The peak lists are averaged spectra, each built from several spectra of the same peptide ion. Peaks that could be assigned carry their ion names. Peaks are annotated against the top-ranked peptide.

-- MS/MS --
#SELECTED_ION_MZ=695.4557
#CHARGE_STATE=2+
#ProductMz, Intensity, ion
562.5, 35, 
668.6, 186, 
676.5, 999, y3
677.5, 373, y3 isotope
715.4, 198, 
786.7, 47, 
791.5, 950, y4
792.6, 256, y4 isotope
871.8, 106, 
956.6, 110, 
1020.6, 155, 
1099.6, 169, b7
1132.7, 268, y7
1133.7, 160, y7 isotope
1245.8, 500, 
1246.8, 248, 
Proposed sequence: (itraq4)-LLLDDLK(itraq4)K(itraq4)
Probability correct: 0.99
Other candidates: n/a
Intensity explained: 67%
Cleavages seen: 4 of 7
Order not fixed by the main ion series: L2-D4, L6-K7

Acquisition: Sampled organism(s): Arabidopsis thaliana. MS/MS fragmentation: CID. Fragment masses are of low resolution, good to about 0.5 m/z.